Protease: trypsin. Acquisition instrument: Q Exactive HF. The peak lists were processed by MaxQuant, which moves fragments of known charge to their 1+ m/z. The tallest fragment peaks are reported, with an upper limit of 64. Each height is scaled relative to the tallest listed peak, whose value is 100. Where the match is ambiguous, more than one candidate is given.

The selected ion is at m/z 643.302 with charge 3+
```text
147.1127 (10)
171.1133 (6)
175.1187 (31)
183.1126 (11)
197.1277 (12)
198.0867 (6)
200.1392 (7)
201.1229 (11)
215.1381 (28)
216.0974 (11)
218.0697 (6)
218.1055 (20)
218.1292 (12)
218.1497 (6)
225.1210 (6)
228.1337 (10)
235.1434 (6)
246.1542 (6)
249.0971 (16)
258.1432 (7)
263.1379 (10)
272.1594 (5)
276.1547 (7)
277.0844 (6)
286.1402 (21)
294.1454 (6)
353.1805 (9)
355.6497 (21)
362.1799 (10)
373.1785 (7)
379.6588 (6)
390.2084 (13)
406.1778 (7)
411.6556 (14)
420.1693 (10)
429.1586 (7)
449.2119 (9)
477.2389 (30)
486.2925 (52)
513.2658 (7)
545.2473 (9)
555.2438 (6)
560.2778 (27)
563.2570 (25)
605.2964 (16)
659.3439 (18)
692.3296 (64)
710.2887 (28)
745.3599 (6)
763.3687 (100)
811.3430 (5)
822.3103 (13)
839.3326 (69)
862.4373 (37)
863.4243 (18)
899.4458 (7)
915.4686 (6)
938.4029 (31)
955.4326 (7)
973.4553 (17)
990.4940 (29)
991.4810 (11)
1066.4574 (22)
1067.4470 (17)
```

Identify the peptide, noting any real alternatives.
* (pyro)-QHLSNM(ox)EVQVASQSSQR, probability 99%

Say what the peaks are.
175.1187 -> y1, 390.2084 -> y3, 477.2389 -> y4, 605.2964 -> y5, 692.3296 -> y6, 763.3687 -> y7, 862.4373 -> y8, 990.4940 -> y9, 249.0971 -> b2, 362.1799 -> b3, 449.2119 -> b4, 563.2570 -> b5, 710.2887 -> b6, 355.6497 -> b6(2+), 839.3326 -> b7, 420.1693 -> b7(2+), 938.4029 -> b8, 1066.4574 -> b9, 373.1785 -> y3-NH3, 294.1454 -> y5-H2O(2+), 745.3599 -> y7-H2O, 973.4553 -> y9-NH3, 545.2473 -> b5-H2O, 822.3103 -> b7-NH3, 411.6556 -> b7-NH3(2+), 811.3430 -> a7, 171.1133 -> VA internal, 183.1126 -> LS-H2O internal, 198.0867 -> SQ-H2O internal, 200.1392 -> VQ-CO internal, 201.1229 -> LS internal, 216.0974 -> SQ internal, 228.1337 -> VQ internal, 258.1432 -> VAS internal, 277.0844 -> M(ox)E internal